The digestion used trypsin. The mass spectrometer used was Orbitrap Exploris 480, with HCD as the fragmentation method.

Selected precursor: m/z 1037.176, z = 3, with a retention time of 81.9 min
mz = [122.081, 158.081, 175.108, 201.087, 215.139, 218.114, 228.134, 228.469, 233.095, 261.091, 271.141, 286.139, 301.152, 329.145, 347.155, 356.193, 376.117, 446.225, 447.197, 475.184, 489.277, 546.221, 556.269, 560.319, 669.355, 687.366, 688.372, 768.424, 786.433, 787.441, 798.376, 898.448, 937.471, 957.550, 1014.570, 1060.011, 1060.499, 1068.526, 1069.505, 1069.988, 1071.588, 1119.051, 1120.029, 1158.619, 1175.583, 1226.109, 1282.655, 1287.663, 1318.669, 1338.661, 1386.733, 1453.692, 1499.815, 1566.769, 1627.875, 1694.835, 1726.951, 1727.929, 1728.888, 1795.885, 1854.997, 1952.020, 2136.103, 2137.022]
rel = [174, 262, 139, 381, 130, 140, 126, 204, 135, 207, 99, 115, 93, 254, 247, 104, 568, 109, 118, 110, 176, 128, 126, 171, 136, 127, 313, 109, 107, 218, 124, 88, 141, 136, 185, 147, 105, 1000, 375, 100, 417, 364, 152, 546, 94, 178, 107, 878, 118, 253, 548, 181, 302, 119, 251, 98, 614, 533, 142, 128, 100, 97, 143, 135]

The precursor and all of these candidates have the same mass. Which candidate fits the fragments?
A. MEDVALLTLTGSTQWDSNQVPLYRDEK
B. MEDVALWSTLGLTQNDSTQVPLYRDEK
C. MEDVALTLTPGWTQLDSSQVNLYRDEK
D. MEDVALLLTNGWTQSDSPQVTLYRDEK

MEDVALTLTPGWTQLDSSQVNLYRDEK, candidate C.

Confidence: high
Explained peaks: 233.10 [a2], 261.09 [b2], 286.14 [int DVA], 376.12 [b3], 475.18 [b4], 546.22 [b5], 898.45 [y15^2], 937.47 [y7], 1060.01 [y18-17^2], 1068.53 [y18^2], 1119.05 [y19^2], 1175.58 [y20^2], 1226.11 [y21^2], 1282.66 [y22^2], 1338.66 [y11], 1453.69 [y12], 1566.77 [y13], 1694.84 [y14], 1795.89 [y15]